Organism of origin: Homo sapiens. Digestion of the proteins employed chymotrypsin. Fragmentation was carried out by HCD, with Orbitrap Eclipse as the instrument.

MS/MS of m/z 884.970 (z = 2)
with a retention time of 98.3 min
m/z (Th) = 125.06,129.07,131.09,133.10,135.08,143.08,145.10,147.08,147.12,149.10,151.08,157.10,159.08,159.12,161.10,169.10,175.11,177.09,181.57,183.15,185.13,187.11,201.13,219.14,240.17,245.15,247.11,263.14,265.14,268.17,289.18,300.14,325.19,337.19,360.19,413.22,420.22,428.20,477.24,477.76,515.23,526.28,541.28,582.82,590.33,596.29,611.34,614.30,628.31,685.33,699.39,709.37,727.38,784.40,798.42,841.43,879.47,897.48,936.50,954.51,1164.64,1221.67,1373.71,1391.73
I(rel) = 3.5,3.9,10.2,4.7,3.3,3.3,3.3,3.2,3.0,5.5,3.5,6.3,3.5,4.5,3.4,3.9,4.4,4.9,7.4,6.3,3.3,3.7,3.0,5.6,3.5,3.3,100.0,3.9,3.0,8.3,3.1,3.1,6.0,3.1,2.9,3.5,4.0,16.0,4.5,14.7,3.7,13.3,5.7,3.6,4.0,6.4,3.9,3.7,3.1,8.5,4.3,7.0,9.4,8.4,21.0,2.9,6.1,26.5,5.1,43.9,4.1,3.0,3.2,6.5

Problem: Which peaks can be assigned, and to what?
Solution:
  247.11 y2 +PM
  360.19 y3 +I
  413.22 b4
  541.28 b5 +Q
  628.31 b6 +S
  727.38 b7 +V
  798.42 b8 +A
  897.48 b9 +V
  954.51 b10 +G
  1164.64 b12 +PL
  1221.67 b13 +G
  709.37 b7-H2O
  879.47 b9-H2O
  936.50 b10-H2O
  1391.73 b15-H2O
  183.15 a2
  268.17 int. GPL
  300.14 int. PMA
  325.19 int. AVGP
  428.20 int. PMAQ
  515.23 int. PMAQS
  614.30 int. PMAQSV

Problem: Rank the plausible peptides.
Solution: LPMAQSVAVGPLGSTIPM
Posterior probability: 0.98

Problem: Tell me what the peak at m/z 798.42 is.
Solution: m/z 798.42 corresponds to b8, i.e. the first 8 residues (LPMAQSVA), charge 1+.

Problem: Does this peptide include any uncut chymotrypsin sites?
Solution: Yes: after L12 (1 in all).

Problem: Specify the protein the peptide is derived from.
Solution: DAZ-associated protein 2 (DAZAP2, Q15038), residues 72 to 89.

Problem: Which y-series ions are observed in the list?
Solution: y2 and y3.